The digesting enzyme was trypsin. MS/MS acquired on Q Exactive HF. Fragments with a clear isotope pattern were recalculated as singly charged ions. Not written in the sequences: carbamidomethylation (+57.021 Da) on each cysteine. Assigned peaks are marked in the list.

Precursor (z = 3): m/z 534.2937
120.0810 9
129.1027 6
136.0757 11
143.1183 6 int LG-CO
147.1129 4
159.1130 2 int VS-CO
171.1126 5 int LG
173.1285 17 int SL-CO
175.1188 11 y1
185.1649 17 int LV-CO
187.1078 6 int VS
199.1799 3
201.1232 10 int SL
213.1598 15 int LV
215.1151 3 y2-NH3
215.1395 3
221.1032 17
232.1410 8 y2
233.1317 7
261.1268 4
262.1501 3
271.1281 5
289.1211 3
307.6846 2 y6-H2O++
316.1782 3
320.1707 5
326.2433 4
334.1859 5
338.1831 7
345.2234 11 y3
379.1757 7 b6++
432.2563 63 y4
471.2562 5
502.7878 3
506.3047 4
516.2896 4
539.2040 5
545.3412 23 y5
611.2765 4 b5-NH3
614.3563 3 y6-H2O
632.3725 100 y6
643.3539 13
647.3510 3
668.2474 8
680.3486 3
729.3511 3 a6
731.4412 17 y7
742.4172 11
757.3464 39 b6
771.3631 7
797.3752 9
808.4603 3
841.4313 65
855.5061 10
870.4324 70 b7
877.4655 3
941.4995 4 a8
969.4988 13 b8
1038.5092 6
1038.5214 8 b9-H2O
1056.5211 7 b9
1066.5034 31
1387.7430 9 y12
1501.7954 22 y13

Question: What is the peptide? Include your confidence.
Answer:
1. VNEREELVSLSLGR - 99%

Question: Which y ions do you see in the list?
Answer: y1, y2, y3, y4, y5, y6, y7, y12 and y13.

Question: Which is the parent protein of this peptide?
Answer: Probable WRKY transcription factor 61 (WRKY61, Q8VWV6), residues 60 to 73 (shared; other genes: 3).